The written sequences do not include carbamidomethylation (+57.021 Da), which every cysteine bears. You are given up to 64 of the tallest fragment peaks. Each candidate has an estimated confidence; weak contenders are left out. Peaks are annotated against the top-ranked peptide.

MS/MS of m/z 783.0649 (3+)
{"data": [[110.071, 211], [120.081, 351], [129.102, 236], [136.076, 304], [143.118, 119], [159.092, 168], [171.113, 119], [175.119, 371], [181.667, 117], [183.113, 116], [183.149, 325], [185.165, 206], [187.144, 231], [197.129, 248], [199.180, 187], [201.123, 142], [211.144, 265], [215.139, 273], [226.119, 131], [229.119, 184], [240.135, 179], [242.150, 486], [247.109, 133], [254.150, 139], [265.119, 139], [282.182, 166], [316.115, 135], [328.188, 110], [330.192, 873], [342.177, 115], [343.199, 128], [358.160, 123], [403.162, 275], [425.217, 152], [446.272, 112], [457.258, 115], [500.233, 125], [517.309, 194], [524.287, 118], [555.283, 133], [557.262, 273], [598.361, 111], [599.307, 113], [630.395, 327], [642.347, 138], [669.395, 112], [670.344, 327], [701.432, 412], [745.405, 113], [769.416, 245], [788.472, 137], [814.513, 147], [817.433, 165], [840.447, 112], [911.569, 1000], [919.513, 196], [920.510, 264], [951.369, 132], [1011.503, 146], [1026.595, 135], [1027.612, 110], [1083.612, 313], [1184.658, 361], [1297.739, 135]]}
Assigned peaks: {"175.119": "y1 +R", "446.272": "y4 +SAL", "517.309": "y5 +A", "630.395": "y6 +L", "701.432": "y7 +A", "814.513": "y8 +L", "911.569": "y9 +P", "1026.595": "y10 +D", "1083.612": "y11 +G", "1184.658": "y12 +T", "1297.739": "y13 +L", "951.369": "b9", "403.162": "b3-H2O", "265.119": "a2", "282.182": "PLA internal", "316.115": "ADE internal", "343.199": "ALAS internal", "136.076": "immonium Y"}
Candidate peptides:
1) EYQADESGAVLTGDPLALASALR - 99%
Mods: none
Monoisotopic mass: 2346.1703 Da
Species: Mycobacterium tuberculosis
Measured neutral mass: 2346.173 Da

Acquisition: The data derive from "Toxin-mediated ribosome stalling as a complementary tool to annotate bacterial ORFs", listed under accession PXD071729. Sample: Mycobacterium tuberculosis H37Rv. Protease used: trypsin. Instrument = Orbitrap Eclipse.